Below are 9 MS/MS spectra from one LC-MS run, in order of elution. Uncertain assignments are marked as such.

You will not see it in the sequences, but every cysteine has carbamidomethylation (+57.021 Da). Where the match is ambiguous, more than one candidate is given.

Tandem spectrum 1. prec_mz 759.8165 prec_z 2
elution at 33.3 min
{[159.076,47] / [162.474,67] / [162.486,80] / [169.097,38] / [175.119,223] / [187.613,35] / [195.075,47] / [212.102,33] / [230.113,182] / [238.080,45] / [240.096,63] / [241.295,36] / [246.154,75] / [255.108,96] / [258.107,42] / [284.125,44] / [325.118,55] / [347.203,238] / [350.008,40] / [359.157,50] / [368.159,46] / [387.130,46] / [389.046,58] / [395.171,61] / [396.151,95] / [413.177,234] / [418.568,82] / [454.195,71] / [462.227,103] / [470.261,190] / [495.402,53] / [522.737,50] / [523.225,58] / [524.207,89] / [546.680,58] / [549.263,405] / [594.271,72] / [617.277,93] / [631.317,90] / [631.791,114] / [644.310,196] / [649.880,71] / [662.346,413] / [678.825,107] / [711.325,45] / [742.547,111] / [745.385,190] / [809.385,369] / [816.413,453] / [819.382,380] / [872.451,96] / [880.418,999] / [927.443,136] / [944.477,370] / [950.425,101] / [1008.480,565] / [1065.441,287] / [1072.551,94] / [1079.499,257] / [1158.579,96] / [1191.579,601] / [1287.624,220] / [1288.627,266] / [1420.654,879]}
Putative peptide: TGS[+79.9663]NAQAM[+15.9949]LSDTAR
Estimated probability: 95%
Elemental formula: C55H96N19O27PS | Source protein: FXYD domain-containing ion transport regulator (LOC113059254, A0A6P6LIY0)
Labelled peaks:
{[159.076,47] [b2] / [162.474,67] [?] / [162.486,80] [?] / [169.097,38] [?] / [175.119,223] [y1] / [187.613,35] [?] / [195.075,47] [?] / [212.102,33] [?] / [230.113,182] [?] / [238.080,45] [?] / [240.096,63] [?] / [241.295,36] [?] / [246.154,75] [y2] / [255.108,96] [?] / [258.107,42] [?] / [284.125,44] [?] / [325.118,55] [?] / [347.203,238] [y3] / [350.008,40] [?] / [359.157,50] [?] / [368.159,46] [?] / [387.130,46] [?] / [389.046,58] [?] / [395.171,61] [?] / [396.151,95] [?] / [413.177,234] [b5-H3PO4] / [418.568,82] [?] / [454.195,71] [?] / [462.227,103] [y4] / [470.261,190] [?] / [495.402,53] [?] / [522.737,50] [?] / [523.225,58] [?] / [524.207,89] [?] / [546.680,58] [?] / [549.263,405] [y5] / [594.271,72] [?] / [617.277,93] [?] / [631.317,90] [?] / [631.791,114] [y12-H3PO4(2+)] / [644.310,196] [?] / [649.880,71] [?] / [662.346,413] [y6] / [678.825,107] [?] / [711.325,45] [?] / [742.547,111] [?] / [745.385,190] [y7-CH4SO] / [809.385,369] [y7] / [816.413,453] [?] / [819.382,380] [?] / [872.451,96] [?] / [880.418,999] [y8] / [927.443,136] [?] / [944.477,370] [y9-CH4SO] / [950.425,101] [?] / [1008.480,565] [y9] / [1065.441,287] [?] / [1072.551,94] [?] / [1079.499,257] [y10] / [1158.579,96] [?] / [1191.579,601] [?] / [1287.624,220] [?] / [1288.627,266] [?] / [1420.654,879] [?]}
Probably co-isolated: TQESAQLQNLNDR [z=2] - b2 230.11 | b3 359.16 | y5 631.32 | y7 872.45 | y10 1158.58 | y11 1287.62

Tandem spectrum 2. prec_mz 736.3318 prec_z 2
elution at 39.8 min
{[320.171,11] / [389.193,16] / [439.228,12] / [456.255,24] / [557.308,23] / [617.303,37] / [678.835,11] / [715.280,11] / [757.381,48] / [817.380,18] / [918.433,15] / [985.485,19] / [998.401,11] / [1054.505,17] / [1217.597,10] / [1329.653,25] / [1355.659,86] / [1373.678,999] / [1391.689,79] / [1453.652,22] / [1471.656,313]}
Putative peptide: RYS[+79.9663]LDAETPPSR
Estimated probability: 90%
Elemental formula: C59H95N18O24P | Source protein: LOW QUALITY PROTEIN: protein bassoon (bsnb, A0A6P6QFA5)
Labelled peaks:
{[320.171,11] [b2] / [389.193,16] [b3-H3PO4] / [439.228,12] [y4-NH3] / [456.255,24] [y4] / [557.308,23] [y5] / [617.303,37] [b5-H3PO4] / [678.835,11] [?] / [715.280,11] [b5] / [757.381,48] [y7] / [817.380,18] [b7-H3PO4] / [918.433,15] [b8-H3PO4] / [985.485,19] [y9] / [998.401,11] [b8-H2O] / [1054.505,17] [y10-H3PO4] / [1217.597,10] [?] / [1329.653,25] [?] / [1355.659,86] [?] / [1373.678,999] [?] / [1391.689,79] [?] / [1453.652,22] [?] / [1471.656,313] [precursor]}

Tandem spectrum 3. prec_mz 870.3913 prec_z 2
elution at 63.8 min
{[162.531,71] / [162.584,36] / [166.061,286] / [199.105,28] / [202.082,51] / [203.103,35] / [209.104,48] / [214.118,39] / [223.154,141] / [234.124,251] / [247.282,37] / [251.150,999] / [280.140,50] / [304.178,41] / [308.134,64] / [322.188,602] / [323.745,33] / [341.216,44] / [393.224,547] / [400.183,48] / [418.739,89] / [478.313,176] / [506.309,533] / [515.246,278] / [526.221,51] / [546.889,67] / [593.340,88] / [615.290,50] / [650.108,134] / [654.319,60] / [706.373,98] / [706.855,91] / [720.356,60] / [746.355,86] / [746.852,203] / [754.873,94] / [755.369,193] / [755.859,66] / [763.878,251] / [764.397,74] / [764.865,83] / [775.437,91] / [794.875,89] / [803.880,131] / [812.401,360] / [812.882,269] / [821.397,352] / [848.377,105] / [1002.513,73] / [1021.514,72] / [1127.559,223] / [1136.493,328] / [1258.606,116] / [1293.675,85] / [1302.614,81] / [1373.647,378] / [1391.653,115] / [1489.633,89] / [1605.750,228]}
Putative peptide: IHAALSS[+79.9663]LKGS[+79.9663]PTNSP
Estimated probability: 95%
Elemental formula: C68H116N20O29P2 | Source protein: Tetratricopeptide repeat protein 39B (LOC113065793, A0A6P6M9Y5)
Labelled peaks:
{[162.531,71] [?] / [162.584,36] [?] / [166.061,286] [?] / [199.105,28] [int. PT] / [202.082,51] [int. NS] / [203.103,35] [y2] / [209.104,48] [int. HA] / [214.118,39] [?] / [223.154,141] [a2] / [234.124,251] [?] / [247.282,37] [?] / [251.150,999] [b2] / [280.140,50] [int. HAA] / [304.178,41] [b3-H2O] / [308.134,64] [?] / [322.188,602] [b3] / [323.745,33] [?] / [341.216,44] [?] / [393.224,547] [b4] / [400.183,48] [y4-H2O] / [418.739,89] [?] / [478.313,176] [a5] / [506.309,533] [b5] / [515.246,278] [y5] / [526.221,51] [?] / [546.889,67] [?] / [593.340,88] [b6] / [615.290,50] [?] / [650.108,134] [?] / [654.319,60] [?] / [706.373,98] [?] / [706.855,91] [?] / [720.356,60] [b14-H3PO4(2+)] / [746.355,86] [?] / [746.852,203] [?] / [754.873,94] [?] / [755.369,193] [?] / [755.859,66] [?] / [763.878,251] [b15-H3PO4(2+)] / [764.397,74] [?] / [764.865,83] [y15-H3PO4(2+)] / [775.437,91] [?] / [794.875,89] [?] / [803.880,131] [?] / [812.401,360] [?] / [812.882,269] [?] / [821.397,352] [precursor-H3PO4(2+)] / [848.377,105] [?] / [1002.513,73] [?] / [1021.514,72] [?] / [1127.559,223] [b11-H3PO4] / [1136.493,328] [y11-H3PO4] / [1258.606,116] [?] / [1293.675,85] [?] / [1302.614,81] [?] / [1373.647,378] [?] / [1391.653,115] [y14-H3PO4] / [1489.633,89] [y14] / [1605.750,228] [?]}

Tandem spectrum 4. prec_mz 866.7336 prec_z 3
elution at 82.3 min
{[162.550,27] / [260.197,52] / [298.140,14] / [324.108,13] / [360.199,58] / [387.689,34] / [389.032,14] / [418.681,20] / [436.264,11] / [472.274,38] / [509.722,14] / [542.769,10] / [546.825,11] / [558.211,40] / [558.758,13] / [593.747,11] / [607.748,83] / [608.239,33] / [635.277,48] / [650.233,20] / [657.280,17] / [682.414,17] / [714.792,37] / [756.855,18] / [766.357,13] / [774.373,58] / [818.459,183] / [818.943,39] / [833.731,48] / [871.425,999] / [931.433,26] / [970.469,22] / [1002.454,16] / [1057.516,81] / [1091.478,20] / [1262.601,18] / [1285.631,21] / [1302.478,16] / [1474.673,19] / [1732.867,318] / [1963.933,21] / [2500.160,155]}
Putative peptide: LAHDES[+79.9663]PGNNVVDISVPPTTDGQR
Estimated probability: 90%
Elemental formula: C105H169N32O43P | Source protein: small monomeric GTPase (LOC113045224, A0A6P6JNG7)
Labelled peaks:
{[162.550,27] [?] / [260.197,52] [?] / [298.140,14] [?] / [324.108,13] [?] / [360.199,58] [y3] / [387.689,34] [y7(2+)] / [389.032,14] [?] / [418.681,20] [?] / [436.264,11] [?] / [472.274,38] [?] / [509.722,14] [?] / [542.769,10] [?] / [546.825,11] [?] / [558.211,40] [b10(2+)] / [558.758,13] [b11-H3PO4(2+)] / [593.747,11] [?] / [607.748,83] [b11(2+)] / [608.239,33] [?] / [635.277,48] [b6-H3PO4] / [650.233,20] [?] / [657.280,17] [b12(2+)] / [682.414,17] [?] / [714.792,37] [b13(2+)] / [756.855,18] [?] / [766.357,13] [?] / [774.373,58] [y7] / [818.459,183] [?] / [818.943,39] [?] / [833.731,48] [?] / [871.425,999] [y8] / [931.433,26] [?] / [970.469,22] [?] / [1002.454,16] [?] / [1057.516,81] [y10] / [1091.478,20] [?] / [1262.601,18] [?] / [1285.631,21] [y12] / [1302.478,16] [?] / [1474.673,19] [?] / [1732.867,318] [?] / [1963.933,21] [?] / [2500.160,155] [?]}

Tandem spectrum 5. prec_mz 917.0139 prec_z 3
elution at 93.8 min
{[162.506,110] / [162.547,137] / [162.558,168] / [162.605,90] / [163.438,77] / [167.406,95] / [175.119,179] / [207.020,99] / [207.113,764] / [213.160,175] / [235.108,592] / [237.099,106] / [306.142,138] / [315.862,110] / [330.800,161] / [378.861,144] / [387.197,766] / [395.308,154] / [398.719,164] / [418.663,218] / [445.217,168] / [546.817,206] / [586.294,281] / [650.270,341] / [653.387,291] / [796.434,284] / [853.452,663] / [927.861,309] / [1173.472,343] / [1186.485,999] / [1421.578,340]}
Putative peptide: AYATQMMPHS[+79.9663]DDS[+79.9663]GDEGPLAQPDR
Estimated probability: 85%
Elemental formula: C106H163N31O47P2S2 | Source protein: Oxysterol-binding protein (LOC113054159, A0A6P6KSN0)
Labelled peaks:
{[162.506,110] [?] / [162.547,137] [?] / [162.558,168] [?] / [162.605,90] [?] / [163.438,77] [?] / [167.406,95] [?] / [175.119,179] [y1] / [207.020,99] [?] / [207.113,764] [a2] / [213.160,175] [?] / [235.108,592] [b2] / [237.099,106] [?] / [306.142,138] [b3] / [315.862,110] [?] / [330.800,161] [?] / [378.861,144] [?] / [387.197,766] [y3] / [395.308,154] [?] / [398.719,164] [y7(2+)] / [418.663,218] [?] / [445.217,168] [?] / [546.817,206] [?] / [586.294,281] [y5] / [650.270,341] [?] / [653.387,291] [?] / [796.434,284] [y7] / [853.452,663] [y8] / [927.861,309] [y17-H3PO4(2+)] / [1173.472,343] [y21-H3PO4(2+)] / [1186.485,999] [?] / [1421.578,340] [?]}

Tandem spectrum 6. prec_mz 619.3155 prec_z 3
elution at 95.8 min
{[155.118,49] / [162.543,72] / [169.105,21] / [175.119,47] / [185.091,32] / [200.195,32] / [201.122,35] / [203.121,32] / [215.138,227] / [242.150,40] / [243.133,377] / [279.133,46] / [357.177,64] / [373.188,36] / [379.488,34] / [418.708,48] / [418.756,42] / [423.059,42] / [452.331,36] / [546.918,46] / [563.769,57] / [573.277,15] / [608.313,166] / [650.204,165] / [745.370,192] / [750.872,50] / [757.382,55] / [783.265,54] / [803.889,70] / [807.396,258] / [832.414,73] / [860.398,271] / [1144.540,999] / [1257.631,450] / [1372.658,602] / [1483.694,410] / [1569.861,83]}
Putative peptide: LELQDIGGAVDHGTAFGR
Estimated probability: 99%
Elemental formula: C80H126N24O27
Labelled peaks:
{[155.118,49] [?] / [162.543,72] [?] / [169.105,21] [?] / [175.119,47] [y1] / [185.091,32] [?] / [200.195,32] [?] / [201.122,35] [?] / [203.121,32] [?] / [215.138,227] [a2] / [242.150,40] [int. LQ] / [243.133,377] [b2] / [279.133,46] [?] / [357.177,64] [int. LQD] / [373.188,36] [y7(2+)] / [379.488,34] [?] / [418.708,48] [?] / [418.756,42] [?] / [423.059,42] [?] / [452.331,36] [?] / [546.918,46] [?] / [563.769,57] [y12-H2O(2+)] / [573.277,15] [?] / [608.313,166] [y6] / [650.204,165] [?] / [745.370,192] [y7] / [750.872,50] [?] / [757.382,55] [?] / [783.265,54] [?] / [803.889,70] [b16-H2O(2+)] / [807.396,258] [y16(2+)] / [832.414,73] [b17-H2O(2+)] / [860.398,271] [y8] / [1144.540,999] [y12] / [1257.631,450] [y13] / [1372.658,602] [y14] / [1483.694,410] [y15-NH3] / [1569.861,83] [?]}

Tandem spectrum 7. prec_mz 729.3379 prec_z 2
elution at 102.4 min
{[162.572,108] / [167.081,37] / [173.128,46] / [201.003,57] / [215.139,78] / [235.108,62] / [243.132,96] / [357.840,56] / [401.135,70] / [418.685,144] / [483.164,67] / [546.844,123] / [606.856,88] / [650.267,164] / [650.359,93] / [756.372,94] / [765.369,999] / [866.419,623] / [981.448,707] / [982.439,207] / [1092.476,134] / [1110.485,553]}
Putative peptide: FSIEDTPVCFSR
Estimated probability: 90%
Elemental formula: C64H96N16O21S
Labelled peaks:
{[162.572,108] [?] / [167.081,37] [?] / [173.128,46] [?] / [201.003,57] [?] / [215.139,78] [int. IE-CO] / [235.108,62] [b2] / [243.132,96] [int. IE] / [357.840,56] [?] / [401.135,70] [?] / [418.685,144] [?] / [483.164,67] [?] / [546.844,123] [?] / [606.856,88] [?] / [650.267,164] [?] / [650.359,93] [?] / [756.372,94] [?] / [765.369,999] [y6] / [866.419,623] [y7] / [981.448,707] [y8] / [982.439,207] [?] / [1092.476,134] [y9-H2O] / [1110.485,553] [y9]}

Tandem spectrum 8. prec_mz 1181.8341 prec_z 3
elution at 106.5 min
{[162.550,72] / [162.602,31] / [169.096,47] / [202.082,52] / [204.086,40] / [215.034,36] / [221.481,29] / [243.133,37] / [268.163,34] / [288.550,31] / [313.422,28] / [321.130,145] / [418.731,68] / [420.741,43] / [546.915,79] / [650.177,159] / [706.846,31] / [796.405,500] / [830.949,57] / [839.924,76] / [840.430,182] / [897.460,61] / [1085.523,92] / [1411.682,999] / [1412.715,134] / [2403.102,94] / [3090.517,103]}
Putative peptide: NVAWS[+79.9663]SSGQSS[+79.9663]CPDLEPAVPASASTTPGGSSVHR
Estimated probability: 10%
Next best: NVAWS[+79.9663]SSGQS[+79.9663]SCPDLEPAVPASASTTPGGSSVHR [5%]; NVAWSS[+79.9663]SGQSS[+79.9663]CPDLEPAVPASASTTPGGSSVHR [5%]; NVAWS[+79.9663]S[+79.9663]SGQSSCPDLEPAVPASASTTPGGSSVHR [5%]
Labelled peaks for the leading candidate:
{[162.550,72] [?] / [162.602,31] [?] / [169.096,47] [int. PA] / [202.082,52] [int. GGS] / [204.086,40] [?] / [215.034,36] [?] / [221.481,29] [?] / [243.133,37] [int. LE] / [268.163,34] [int. PAV] / [288.550,31] [?] / [313.422,28] [?] / [321.130,145] [?] / [418.731,68] [?] / [420.741,43] [?] / [546.915,79] [?] / [650.177,159] [?] / [706.846,31] [?] / [796.405,500] [y8] / [830.949,57] [?] / [839.924,76] [y18(2+)] / [840.430,182] [?] / [897.460,61] [y9] / [1085.523,92] [y11] / [1411.682,999] [y15] / [1412.715,134] [?] / [2403.102,94] [?] / [3090.517,103] [?]}

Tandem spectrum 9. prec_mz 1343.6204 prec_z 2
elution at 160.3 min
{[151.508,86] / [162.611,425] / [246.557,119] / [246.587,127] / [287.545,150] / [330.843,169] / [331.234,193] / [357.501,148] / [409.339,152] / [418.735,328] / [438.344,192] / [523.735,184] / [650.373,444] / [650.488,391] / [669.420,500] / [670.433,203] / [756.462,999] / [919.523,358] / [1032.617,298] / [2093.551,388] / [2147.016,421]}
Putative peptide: LENEGSDEELET[+79.9663]DILYSPQIALK
Estimated probability: 40%
Next best: LENEGS[+79.9663]DEELETDILYSPQIALK [15%]
Labelled peaks for the leading candidate:
{[151.508,86] [?] / [162.611,425] [?] / [246.557,119] [?] / [246.587,127] [?] / [287.545,150] [?] / [330.843,169] [?] / [331.234,193] [y3] / [357.501,148] [?] / [409.339,152] [?] / [418.735,328] [?] / [438.344,192] [?] / [523.735,184] [?] / [650.373,444] [?] / [650.488,391] [?] / [669.420,500] [y6] / [670.433,203] [?] / [756.462,999] [y7] / [919.523,358] [y8] / [1032.617,298] [y9] / [2093.551,388] [?] / [2147.016,421] [?]}

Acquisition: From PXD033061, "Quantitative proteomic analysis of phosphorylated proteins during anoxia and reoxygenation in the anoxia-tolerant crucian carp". The sample was prepared from Carassius carassius. The study asks how protein phosphorylation in the brain and liver of the anoxia-tolerant crucian carp changes during anoxia and reoxygenation. Fish were kept 5 days in normoxia, 5 days in anoxia, or 5 days in anoxia followed by 1 day of reoxygenation, and phosphopeptides were quantified label-free. This deposit holds only brain runs. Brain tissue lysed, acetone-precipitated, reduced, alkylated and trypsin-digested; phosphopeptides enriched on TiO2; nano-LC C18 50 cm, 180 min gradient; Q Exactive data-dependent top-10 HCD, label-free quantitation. Sample details: material: brain; extract: phosphopeptides (TiO2 enrichment). Proteins were digested with trypsin. Analysis was carried out on Q Exactive.